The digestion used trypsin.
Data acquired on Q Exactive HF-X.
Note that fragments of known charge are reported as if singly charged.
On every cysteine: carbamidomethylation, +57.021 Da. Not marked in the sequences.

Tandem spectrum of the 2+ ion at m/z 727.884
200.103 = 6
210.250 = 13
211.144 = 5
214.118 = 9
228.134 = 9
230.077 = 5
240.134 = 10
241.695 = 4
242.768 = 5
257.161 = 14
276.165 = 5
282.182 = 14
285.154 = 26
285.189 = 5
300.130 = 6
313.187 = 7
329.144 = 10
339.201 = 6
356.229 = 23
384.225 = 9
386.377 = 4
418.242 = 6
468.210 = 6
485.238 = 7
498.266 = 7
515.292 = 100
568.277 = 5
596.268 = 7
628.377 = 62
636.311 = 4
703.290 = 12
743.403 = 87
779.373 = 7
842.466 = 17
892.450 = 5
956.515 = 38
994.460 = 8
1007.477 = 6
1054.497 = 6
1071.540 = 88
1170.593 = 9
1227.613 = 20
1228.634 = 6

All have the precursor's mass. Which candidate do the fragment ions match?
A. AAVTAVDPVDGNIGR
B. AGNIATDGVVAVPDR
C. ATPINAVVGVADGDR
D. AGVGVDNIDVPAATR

It is D, AGVGVDNIDVPAATR.

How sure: 0.99
Assignments: [(276.165, "y2"), (418.242, "y4"), (515.292, "y5"), (842.466, "y8"), (956.515, "y9"), (1071.540, "y10"), (1170.593, "y11"), (1227.613, "y12"), (228.134, "b3"), (285.154, "b4"), (384.225, "b5"), (498.266, "y5-NH3"), (1054.497, "y10-NH3"), (596.268, "b7-NH3"), (257.161, "a4"), (356.229, "a5"), (214.118, "internal GVG"), (230.077, "internal DN"), (240.134, "internal PAA"), (313.187, "internal GVGV"), (329.144, "internal VDN"), (339.201, "internal VPAA")]